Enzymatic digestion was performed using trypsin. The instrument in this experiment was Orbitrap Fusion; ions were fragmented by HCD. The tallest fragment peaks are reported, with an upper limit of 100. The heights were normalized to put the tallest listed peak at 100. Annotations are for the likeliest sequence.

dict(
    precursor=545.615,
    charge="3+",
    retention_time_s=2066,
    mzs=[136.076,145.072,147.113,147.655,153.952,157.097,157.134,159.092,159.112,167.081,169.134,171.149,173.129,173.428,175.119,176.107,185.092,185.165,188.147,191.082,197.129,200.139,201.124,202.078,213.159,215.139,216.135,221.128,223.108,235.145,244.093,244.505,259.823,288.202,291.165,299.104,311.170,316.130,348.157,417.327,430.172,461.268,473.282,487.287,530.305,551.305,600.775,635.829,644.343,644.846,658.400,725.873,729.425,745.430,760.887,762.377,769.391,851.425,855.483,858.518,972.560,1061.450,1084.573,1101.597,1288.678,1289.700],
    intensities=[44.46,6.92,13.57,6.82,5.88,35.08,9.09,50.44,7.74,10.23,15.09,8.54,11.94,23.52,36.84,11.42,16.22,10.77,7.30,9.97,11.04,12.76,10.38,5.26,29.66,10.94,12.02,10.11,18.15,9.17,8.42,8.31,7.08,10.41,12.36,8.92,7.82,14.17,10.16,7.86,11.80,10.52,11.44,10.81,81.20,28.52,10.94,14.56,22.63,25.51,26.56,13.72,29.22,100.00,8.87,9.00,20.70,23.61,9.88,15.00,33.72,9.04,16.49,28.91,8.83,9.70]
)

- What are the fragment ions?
  175.12 [y1 +R], 473.28 [y4 +GLQ], 530.31 [y5 +G], 658.40 [y6 +K], 745.43 [y7 +S], 858.52 [y8 +I], 972.56 [y9 +N], 1101.60 [y10 +E], 551.31 [y10^2], 644.34 [y11^2 +W], 725.87 [y12^2 +Y], 769.39 [y13^2 +S], 185.09 [b2 +PS], 348.16 [b3 +Y], 1084.57 [y10-NH3], 635.83 [y11-NH3^2], 167.08 [b2-H2O], 157.10 [a2], 173.13 [internal-IS-CO], 201.12 [internal-IS], 216.14 [internal-SK], 244.09 [internal-EN], 316.13 [internal-WE], 430.17 [internal-WEN], 136.08 [imm Y], 159.09 [imm W], 644.85 [y11^2 13C]

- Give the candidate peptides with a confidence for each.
  PSYWENISKGGLQR (99%)